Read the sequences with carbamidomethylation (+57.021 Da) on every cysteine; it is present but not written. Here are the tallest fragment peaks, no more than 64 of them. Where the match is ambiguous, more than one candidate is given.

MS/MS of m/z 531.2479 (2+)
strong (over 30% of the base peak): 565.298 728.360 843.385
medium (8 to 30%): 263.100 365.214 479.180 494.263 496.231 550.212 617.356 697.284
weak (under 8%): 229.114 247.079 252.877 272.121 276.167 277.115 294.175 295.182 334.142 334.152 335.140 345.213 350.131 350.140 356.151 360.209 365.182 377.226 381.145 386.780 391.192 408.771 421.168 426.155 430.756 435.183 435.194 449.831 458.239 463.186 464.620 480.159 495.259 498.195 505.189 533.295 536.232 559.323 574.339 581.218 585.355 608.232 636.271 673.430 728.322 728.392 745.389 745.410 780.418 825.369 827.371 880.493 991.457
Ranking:
1. AFDYAEAFK | 99%
Precursor mass error: -5.0 ppm | Bonds covered: 5 of 8 | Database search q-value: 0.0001 | Protein's organism: Caulobacter vibrioides | Cleavage: one end was not made by the enzyme
Identified fragments: 365.214 = y3, 494.263 = y4, 565.298 = y5, 728.360 = y6, 843.385 = y7, 334.142 = b3, 697.284 = b6, 825.369 = y7-18, 263.100 = int. FD, 479.180 = int. DYAE

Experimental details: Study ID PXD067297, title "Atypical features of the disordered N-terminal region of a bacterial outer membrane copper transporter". organism=Caulobacter vibrioides NA1000. Experimental condition: strain: NA1000; medium: PYE. Peptides were produced with trypsin as the protease. Data acquired on timsTOF Pro.